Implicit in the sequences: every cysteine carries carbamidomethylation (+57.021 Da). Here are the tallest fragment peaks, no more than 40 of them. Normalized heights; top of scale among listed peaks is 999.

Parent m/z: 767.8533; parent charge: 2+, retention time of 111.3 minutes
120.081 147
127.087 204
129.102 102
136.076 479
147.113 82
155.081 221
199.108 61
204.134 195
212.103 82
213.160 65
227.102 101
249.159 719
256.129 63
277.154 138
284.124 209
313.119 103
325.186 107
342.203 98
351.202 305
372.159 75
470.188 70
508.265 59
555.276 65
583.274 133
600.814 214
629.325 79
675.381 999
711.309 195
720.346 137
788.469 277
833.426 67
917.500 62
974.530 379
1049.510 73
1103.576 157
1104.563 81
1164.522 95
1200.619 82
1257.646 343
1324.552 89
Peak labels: {"120.081": "immonium F", "508.265": "y3", "711.309": "y11++", "720.346": "y5", "833.426": "y6", "1049.510": "y8", "1164.522": "y9", "1324.552": "y10"}
Best match: IPCDSELPDWFR (90%)
Mods: only the fixed ones | Chemical formula: C69H99N17O21S | Order not fixed by the main ion series: S5-E6, P8-D9, W10-R12
Probably co-isolated: YIGPEGEIPNIFGK (2+), giving y1 147.113, y2 204.134, b2 277.154, y3 351.202, y6 675.381, y7 788.469, y8 917.500, y9 974.530, y10 1103.576, y11 1200.619, y12 1257.646

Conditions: Enzymatic digestion was performed using trypsin. Tandem mass spectra were obtained by HCD.